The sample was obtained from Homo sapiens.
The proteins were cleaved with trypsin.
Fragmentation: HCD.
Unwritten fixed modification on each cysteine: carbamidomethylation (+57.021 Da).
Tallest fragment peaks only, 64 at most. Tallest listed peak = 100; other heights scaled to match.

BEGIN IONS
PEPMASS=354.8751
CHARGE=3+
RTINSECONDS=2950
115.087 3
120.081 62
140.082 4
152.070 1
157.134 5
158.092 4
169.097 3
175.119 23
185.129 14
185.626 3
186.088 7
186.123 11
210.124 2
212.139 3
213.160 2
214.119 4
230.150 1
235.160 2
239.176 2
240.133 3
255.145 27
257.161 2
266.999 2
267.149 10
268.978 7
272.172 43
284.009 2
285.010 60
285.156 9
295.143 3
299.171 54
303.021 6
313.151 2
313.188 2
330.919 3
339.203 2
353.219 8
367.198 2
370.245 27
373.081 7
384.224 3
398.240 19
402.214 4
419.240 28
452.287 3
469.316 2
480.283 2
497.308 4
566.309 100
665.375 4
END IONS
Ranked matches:
#1 LANVVFFPR	secure
Chemical formula: C52H79N13O11 | Precursor error: +1.2 ppm | Intensity explained: 78% | Source protein: Platelet-derived growth factor D (PDGFD, Q9GZP0) | Position in protein: 287-295 | Stretches of unproven order: L1-A2
Marked peaks: 566.309 y4, 120.081 imm. F, 299.171 b3, 272.172 y2, 419.240 y3, 255.145 y2-NH3, 370.245 a4, 175.119 y1, 398.240 b4, 185.129 b2, 186.123 int NV-CO, 267.149 int FF-CO, 285.156 int ANV, 186.088 int AN, 157.134 a2, 158.092 y1-NH3, 665.375 y5, 214.119 int NV, 497.308 b5, 402.214 y3-NH3, 295.143 int FF, 384.224 int ANVV, 480.283 b5-NH3, 469.316 a5, 210.124 y3^2+, 313.188 int NVV